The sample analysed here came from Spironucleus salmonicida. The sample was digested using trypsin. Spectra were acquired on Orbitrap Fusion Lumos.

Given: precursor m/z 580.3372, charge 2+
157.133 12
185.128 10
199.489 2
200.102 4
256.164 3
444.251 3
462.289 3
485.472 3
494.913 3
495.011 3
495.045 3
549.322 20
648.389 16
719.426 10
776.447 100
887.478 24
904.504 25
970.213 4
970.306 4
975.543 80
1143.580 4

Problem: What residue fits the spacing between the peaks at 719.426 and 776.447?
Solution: gap=57.021; residue=glycine (G); residue mass=57.021

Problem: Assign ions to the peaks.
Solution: a2 157.133, b2 185.128, int(AQ) 200.102, b3 256.164, y4 462.289, y5 549.322, y6 648.389, y7 719.426, y8 776.447, y9-NH3 887.478, y9 904.504, y10 975.543

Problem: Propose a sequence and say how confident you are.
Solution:
1. AIAQGAVSTLTK (prob. 0.99)

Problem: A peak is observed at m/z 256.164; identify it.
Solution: m/z 256.164 is labelled b3, which refers to the first 3 residues (AIA), charge 1+.